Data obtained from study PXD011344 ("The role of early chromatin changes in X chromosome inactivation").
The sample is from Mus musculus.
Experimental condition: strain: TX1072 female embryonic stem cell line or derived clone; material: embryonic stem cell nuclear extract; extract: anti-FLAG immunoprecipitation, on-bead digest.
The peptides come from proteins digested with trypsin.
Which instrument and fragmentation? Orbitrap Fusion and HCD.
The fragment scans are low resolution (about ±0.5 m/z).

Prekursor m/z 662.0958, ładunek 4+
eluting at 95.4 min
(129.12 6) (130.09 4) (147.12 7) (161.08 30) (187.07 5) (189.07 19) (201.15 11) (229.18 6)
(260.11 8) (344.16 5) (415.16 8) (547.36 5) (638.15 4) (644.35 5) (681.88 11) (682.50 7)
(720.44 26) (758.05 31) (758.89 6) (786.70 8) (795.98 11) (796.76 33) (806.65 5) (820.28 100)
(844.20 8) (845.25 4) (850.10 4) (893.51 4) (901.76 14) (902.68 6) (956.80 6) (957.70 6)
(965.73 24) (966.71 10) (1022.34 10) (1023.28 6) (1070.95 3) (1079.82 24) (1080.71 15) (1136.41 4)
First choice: GMADIDIQDDKWRDLNVISSLLK
Confidence: firm
Modifications: none
Share of listed intensity explained: 47%
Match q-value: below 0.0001
Organism: Mus musculus
Observed mass: 2644.354 Da
Order not shown by the fragments: G1-M2, A3-D4, K11-I18
Annotated peaks: 129.12 is y1-H2O, 147.12 is y1, 161.08 is a2, 187.07 is y3++, 189.07 is b2, 547.36 is y5, 644.35 is y16+++, 681.88 is y17+++, 720.44 is y18+++, 758.05 is y19+++, 786.70 is y13++, 795.98 is b21+++ or y20+++, 901.76 is y15++, 965.73 is y16++, 1022.34 is y17++, 1079.82 is y18++, 1136.41 is y19++